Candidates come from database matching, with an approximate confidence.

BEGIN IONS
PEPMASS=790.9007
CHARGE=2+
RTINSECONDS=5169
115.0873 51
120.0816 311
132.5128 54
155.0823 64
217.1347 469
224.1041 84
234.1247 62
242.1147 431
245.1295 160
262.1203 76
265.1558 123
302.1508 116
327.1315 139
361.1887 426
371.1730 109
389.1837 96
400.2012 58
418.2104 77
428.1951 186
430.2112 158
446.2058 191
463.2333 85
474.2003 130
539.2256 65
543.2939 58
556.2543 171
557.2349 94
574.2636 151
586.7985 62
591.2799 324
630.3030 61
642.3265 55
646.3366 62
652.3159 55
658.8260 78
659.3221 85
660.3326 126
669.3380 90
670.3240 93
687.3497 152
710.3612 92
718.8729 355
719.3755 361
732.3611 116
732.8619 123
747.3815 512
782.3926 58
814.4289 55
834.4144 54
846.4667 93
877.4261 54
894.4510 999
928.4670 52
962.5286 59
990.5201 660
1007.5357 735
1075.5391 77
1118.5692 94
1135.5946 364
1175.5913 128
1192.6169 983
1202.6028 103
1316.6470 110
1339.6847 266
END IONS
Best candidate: SGPFGQLFRPDNFV
ID confidence: 50%
Close rivals: SGPFGQIFRPDNFV, 50%
Neutral mass: 1579.787 Da
Peaks accounted for for the first candidate: y_2 at 265.1558, y_5 at 591.2799, y_6 at 747.3815, y_7 at 894.4510, y_8 at 1007.5357, y_9 at 1135.5946, y_10 at 1192.6169, y_11 at 1339.6847, y_12 2+ at 718.8729, b_3 at 242.1147, b_4 at 389.1837, b_5 at 446.2058, b_6 at 574.2636, b_7 at 687.3497, b_8 at 834.4144, b_9 at 990.5201, b_11 at 1202.6028, b_12 at 1316.6470, b_12 2+ at 658.8260, b_13 2+ at 732.3611, y_3-H2O at 361.1887, y_7-NH3 at 877.4261, y_9-NH3 at 1118.5692, y_10-NH3 at 1175.5913, y_12-NH3 2+ at 710.3612, b_3-H2O at 224.1041, b_4-H2O at 371.1730, b_5-H2O at 428.1951, b_6-H2O at 556.2543, b_6-NH3 at 557.2349, b_7-H2O at 669.3380, b_7-NH3 at 670.3240, a_5 at 418.2104, a_9 at 962.5286, p-NH3 2+ at 782.3926, internal GP at 155.0823, internal PF-CO at 217.1347, internal NF-CO at 234.1247, internal PF at 245.1295, internal NF at 262.1203, internal GPF at 302.1508, internal PDN at 327.1315, internal PFGQ at 430.2112, internal PDNF at 474.2003, internal PFGQL at 543.2939, imm F at 120.0816, b_12 2+ 13C at 659.3221, y_12 2+ 13C at 719.3755, b_13 2+ 13C at 732.8619

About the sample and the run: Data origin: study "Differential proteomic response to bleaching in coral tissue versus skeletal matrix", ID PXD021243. Conditions of this sample: organism: Montipora capitata; material: skeletal matrix; treatment: non-bleached. Proteins were digested with trypsin. Setup: Q Exactive, HCD.